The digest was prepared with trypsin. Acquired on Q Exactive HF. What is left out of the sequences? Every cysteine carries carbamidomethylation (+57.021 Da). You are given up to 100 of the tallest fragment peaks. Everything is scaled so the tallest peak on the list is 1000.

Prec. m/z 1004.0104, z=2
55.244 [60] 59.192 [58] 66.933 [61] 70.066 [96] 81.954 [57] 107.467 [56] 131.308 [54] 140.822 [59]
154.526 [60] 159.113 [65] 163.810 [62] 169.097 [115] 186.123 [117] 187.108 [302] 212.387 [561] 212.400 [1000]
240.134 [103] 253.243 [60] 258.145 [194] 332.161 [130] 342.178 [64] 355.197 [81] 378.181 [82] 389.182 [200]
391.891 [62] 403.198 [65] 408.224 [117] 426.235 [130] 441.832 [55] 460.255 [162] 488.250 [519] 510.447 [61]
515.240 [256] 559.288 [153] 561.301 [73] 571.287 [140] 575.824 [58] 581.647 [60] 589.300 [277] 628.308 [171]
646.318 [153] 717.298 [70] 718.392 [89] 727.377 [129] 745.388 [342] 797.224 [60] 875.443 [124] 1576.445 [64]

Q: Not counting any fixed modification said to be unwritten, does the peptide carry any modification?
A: Modifications to report: none.

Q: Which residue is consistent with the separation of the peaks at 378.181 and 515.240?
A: Gap 137.059: histidine (H), residue mass 137.059.

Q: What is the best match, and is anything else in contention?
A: SVAPAYGVPVVLHSDHCAK (almost certain)

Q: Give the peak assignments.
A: imm P (70.066), a2 (159.113), b2-18 (169.097), b2 (187.108), b3-18 (240.134), b3 (258.145), internal PAY (332.161), b4 (355.197), y3 (378.181), internal PAYG (389.182), internal APAY (403.198), b5-18 (408.224), b5 (426.235), internal PAYGV (488.250), y4 (515.240), a6 (561.301), b6-18 (571.287), b6 (589.300), b7-18 (628.308), b7 (646.318), y6 (717.298), b8-18 (727.377), b8 (745.388), y16(2+) (875.443)

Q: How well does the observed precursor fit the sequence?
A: Since the calculated m/z is 1004.0095, the error works out to +0.9 ppm.

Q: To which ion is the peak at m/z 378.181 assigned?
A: The peak at m/z 378.181 is y3: the last 3 residues (CAK), charge 1+.

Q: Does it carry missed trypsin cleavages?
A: No site was missed.